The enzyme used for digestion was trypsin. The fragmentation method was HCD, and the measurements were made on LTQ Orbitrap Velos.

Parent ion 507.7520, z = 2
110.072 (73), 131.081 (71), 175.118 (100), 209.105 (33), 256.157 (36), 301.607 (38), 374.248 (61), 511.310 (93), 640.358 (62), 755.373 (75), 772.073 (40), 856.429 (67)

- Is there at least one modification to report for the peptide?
  No.

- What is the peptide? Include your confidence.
  GTTDEHAKR - firm, 99%

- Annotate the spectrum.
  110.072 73 imm H
131.081 71 a2
175.118 100 y1
209.105 33 ?
256.157 36 y4²⁺
301.607 38 ?
374.248 61 y3
511.310 93 y4
640.358 62 y5
755.373 75 y6
772.073 40 ?
856.429 67 y7

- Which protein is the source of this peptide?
  DUF3209 family protein (FQA18_08820, A0A558GB54), residues 18 to 26 (shared; other genes: 1).

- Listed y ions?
  y1, y3, y4, y5, y6 and y7.

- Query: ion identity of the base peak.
  The m/z 175.118 peak is y1, meaning the last residue (R), charge 1+.